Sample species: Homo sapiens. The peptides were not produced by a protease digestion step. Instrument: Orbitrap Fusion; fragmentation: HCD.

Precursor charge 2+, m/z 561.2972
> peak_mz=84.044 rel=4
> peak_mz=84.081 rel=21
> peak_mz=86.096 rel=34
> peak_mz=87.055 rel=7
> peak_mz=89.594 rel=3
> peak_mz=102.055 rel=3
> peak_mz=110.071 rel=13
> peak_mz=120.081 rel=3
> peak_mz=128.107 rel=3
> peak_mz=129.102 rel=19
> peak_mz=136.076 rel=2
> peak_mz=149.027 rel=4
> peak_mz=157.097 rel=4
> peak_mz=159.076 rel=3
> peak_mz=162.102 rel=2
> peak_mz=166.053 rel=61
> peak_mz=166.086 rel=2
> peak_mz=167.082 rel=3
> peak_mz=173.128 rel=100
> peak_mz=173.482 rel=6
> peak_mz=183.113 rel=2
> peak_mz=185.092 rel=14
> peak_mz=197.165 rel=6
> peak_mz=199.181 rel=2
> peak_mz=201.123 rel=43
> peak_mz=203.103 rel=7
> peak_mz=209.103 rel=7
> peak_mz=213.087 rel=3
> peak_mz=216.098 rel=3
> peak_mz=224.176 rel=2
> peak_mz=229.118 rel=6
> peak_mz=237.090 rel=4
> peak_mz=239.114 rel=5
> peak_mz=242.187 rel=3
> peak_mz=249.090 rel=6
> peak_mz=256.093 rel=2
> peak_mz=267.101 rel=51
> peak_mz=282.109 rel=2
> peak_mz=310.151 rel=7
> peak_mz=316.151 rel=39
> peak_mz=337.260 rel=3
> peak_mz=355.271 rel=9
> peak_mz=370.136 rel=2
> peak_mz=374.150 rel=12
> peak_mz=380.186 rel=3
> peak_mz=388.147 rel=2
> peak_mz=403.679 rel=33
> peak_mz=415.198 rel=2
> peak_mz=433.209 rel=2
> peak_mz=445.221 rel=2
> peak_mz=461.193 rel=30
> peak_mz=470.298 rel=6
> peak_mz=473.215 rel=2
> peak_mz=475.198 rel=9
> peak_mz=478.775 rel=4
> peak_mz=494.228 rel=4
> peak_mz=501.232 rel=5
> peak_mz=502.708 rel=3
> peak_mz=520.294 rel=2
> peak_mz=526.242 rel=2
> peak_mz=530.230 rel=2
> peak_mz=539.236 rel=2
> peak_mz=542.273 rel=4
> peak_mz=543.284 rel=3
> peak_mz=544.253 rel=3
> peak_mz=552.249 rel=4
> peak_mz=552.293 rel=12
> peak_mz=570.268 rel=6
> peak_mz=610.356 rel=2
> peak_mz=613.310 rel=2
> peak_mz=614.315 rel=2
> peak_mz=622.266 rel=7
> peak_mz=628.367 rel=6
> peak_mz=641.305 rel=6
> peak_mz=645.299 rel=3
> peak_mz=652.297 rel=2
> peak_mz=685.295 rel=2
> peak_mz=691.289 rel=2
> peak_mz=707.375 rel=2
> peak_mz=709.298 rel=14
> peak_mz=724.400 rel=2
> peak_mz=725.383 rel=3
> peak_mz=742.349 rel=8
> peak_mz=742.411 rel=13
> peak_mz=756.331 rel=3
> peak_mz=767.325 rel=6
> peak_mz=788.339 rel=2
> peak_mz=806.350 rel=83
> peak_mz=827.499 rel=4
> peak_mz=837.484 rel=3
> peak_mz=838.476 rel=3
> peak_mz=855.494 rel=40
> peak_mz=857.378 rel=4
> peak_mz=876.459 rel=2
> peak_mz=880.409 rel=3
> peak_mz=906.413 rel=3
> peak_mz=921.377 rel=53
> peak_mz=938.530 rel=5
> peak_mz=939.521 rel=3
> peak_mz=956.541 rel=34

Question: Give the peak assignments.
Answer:
y1 166.05
y2 267.10
y3 380.19
y4 494.23
y6 652.30
y7 767.33
y8 880.41
b2 242.19
b3 355.27
b4 470.30
b6 628.37
b7 742.41
b8 855.49
b9 956.54
b9++ 478.78
y1-CH4SO 102.06
y2-CH4SO 203.10
y2-H2O 249.09
b2-H2O 224.18
b3-H2O 337.26
b6-H2O 610.36
b7-H2O 724.40
b7-NH3 725.38
b8-H2O 837.48
b8-NH3 838.48
b9-H2O 938.53
b9-NH3 939.52
a8 827.50
precursor-H2O++ 552.29
internal-DGTN 388.15
imm(K-NH3) 84.08
imm(L/I) 86.10
imm(N) 87.06

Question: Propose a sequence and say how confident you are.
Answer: KLIDGTNITM[+15.9949] [almost certain]
Likely interfering peptide: SLDPSFTHAM[+15.9949] (2+), giving b2 201.12, y2 237.09, b3 316.15, y3 374.15, y4 475.20, y5 622.27, y6 709.30, y7 806.35, y8 921.38